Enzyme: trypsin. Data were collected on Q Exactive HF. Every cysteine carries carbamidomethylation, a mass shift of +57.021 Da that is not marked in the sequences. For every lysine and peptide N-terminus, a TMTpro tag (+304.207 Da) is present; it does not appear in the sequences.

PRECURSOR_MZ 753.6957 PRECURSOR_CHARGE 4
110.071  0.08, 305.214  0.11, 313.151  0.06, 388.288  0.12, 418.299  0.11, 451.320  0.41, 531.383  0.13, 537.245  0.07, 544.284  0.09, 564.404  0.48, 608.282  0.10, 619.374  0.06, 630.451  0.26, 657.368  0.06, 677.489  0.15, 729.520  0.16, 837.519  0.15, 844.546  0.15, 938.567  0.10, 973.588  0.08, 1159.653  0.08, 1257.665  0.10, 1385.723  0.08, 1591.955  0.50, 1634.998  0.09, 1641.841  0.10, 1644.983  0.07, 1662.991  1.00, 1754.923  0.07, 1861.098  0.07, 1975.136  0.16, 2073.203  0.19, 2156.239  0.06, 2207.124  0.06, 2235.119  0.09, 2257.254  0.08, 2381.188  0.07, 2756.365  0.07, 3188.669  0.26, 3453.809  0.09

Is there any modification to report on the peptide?
No modifications to list.

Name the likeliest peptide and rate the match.
ILVVDEADKAPTNVTCILK (secure, 99%)

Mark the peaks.
y(1)+ = 451.320, y(2)+ = 564.404, y(3)+ = 677.489, y(4)+ = 837.519, y(5)+ = 938.567, b(1)+ = 418.299, b(2)+ = 531.383, b(3)+ = 630.451, b(4)+ = 729.520, b(5)+ = 844.546, b(6)+ = 973.588, b(8)+ = 1159.653, b(9)+ = 1591.955, b(10)+ = 1662.991, b(12)+ = 1861.098, b(13)+ = 1975.136, b(10)-H2O+ = 1644.983, a(10)+ = 1634.998, PTN internal = 313.151, ADK internal = 619.374, whole tag = 305.214

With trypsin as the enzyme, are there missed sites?
missed=1; after K9.